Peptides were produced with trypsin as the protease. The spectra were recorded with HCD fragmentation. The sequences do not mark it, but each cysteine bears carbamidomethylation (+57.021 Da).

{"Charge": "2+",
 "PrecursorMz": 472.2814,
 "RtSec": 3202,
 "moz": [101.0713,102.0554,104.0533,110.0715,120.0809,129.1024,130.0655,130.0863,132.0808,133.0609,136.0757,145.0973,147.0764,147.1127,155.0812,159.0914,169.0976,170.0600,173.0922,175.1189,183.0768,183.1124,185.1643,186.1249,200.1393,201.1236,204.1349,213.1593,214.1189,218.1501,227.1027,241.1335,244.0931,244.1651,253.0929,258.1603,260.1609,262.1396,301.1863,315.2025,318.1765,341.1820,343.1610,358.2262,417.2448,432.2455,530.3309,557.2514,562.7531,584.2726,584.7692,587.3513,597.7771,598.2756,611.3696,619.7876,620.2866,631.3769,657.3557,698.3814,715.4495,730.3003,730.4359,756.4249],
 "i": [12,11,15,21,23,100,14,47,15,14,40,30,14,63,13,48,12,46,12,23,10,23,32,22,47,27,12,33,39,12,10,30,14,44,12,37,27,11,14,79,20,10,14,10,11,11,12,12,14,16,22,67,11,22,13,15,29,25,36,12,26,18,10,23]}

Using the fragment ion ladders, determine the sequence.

Neutral mass 942.548 Da (precursor m/z 472.2814, 2+).

y series (read from the C-terminus; start 19.018, water plus a proton):
y1 147.1127: +128.0949 = K
y2 204.1349: +57.0222 = G
y3 318.1765: +114.0416 = N
y4 417.2448: +99.0683 = V
y5 530.3309: +113.0861 = L/I
y6 631.3769: +101.0460 = T
The last y ion falls 312.18 short of MH+, which corresponds to a gap, not read here

Partial sequence: [312.18]TLVNGK. Each L may be isoleucine.

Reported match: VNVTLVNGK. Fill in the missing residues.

312.18: VNV, 312.180 by calculation
Peptide mass: 942.550 Da (calculated).

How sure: confident
What each peak is: 129.1024 y1-18 | 147.1127 y1 | 130.0863 y1-17 | 214.1189 b2 | 631.3769 y6 | 186.1249 a2 | 318.1765 y3 | 530.3309 y5 | 204.1349 y2 | 417.2448 y4